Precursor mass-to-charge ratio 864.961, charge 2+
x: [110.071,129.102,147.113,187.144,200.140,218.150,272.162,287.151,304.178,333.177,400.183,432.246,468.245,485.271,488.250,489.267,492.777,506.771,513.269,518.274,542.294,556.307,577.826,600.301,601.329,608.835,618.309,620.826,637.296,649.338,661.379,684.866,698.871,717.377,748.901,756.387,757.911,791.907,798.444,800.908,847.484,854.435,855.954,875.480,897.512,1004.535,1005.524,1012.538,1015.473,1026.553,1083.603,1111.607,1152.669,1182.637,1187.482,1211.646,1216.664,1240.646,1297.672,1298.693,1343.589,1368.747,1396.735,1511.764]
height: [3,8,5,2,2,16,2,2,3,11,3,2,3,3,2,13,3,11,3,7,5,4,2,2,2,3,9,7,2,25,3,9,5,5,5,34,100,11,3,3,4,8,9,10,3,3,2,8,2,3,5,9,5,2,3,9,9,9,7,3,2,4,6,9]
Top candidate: VDFRPFIHVEGVDAK (99%)
Mods: none
Molecular formula: C80H121N21O22
Intensity explained: 81%
Bonds covered: 10 of 14
Protein match: Uroporphyrinogen III synthase HEM4 (Celly_0988, F0RE55)
Location: 33-47
Order not fixed by the main ion series: V1-D2, F3-R4, P5-I7
Annotation: 757.911: y(13)++ | 756.387: b(13)++ | 649.338: b(11)++ | 218.150: y(2)+ | 489.267: y(5)+ | 333.177: y(3)+ | 791.907: b(14)++ | 506.771: b(8)++ | 875.480: b(7)+ | 618.309: y(6)+ | 1211.646: y(11)+ | 855.954: parent-H2O++ | 1511.764: b(13)+ | 1111.607: b(9)+ | 1240.646: b(10)+ | 129.102: y(1)-H2O+ | 1012.538: b(8)+ | 854.435: y(8)+ | 620.826: b(10)++ | 1297.672: b(11)+ | 518.274: b(4)+ | 1396.735: b(12)+ | 748.901: y(13)-H2O++ | 147.113: y(1)+ | 717.377: y(7)+ | 698.871: b(12)++ | 1083.603: a(9)+ | 847.484: a(7)+ | 1368.747: a(12)+ | 556.307: b(9)++ | 110.071: imm(H) | 304.178: FR internal | 600.301: y(6)-H2O+ | 200.140: y(2)-H2O+ | 432.246: y(4)+

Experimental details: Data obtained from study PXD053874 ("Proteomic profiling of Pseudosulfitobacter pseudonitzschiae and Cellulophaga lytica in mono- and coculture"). The study covers Cellulophaga lytica and Pseudosulfitobacter pseudonitzschiae. Digested with trypsin. Spectra were acquired by HCD fragmentation; the instrument was Orbitrap Exploris 480.